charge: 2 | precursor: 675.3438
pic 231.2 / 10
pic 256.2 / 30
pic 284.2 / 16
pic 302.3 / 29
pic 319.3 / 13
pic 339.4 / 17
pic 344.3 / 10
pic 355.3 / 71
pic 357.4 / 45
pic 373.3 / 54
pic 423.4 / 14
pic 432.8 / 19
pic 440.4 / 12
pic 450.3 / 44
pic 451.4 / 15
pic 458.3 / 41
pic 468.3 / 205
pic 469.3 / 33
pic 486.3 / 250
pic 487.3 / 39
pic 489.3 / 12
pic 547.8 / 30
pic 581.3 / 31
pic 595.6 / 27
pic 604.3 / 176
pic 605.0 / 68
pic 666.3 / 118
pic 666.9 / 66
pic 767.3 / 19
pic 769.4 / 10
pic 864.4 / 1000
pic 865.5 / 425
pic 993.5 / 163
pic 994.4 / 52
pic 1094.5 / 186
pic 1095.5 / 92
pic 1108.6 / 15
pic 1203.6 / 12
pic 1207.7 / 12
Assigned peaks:
mz,ion
256.2,b3
302.3,y3-NH3
357.4,b4
450.3,y4
451.4,y4 isotope
458.3,a5
468.3,b5-H2O
469.3,b5-H2O isotope
486.3,b5
487.3,b5 isotope
547.8,y10²⁺
581.3,y5
604.3,y11²⁺
666.3,parent-H2O²⁺
769.4,b8
864.4,y8
865.5,y8 isotope
993.5,y9
994.4,y9 isotope
1094.5,y10
1095.5,y10 isotope
1203.6,b12
Interpretation: AAITEPSVMMTAK [99%]
Modified residues: none; Calculated mass: 1348.6731 Da; Error: -0.0 ppm; Intensity explained: 87%; Observed mass: 1348.673 Da; Stretches of unproven order: P6-V8, M10-A12

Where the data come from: Species in the dataset: Bathymodiolus thermophilus and Bathymodiolus azoricus. Conditions of this sample: material: gill tissue. Digest: trypsin. Fragment masses are of low resolution, good to about 0.5 m/z.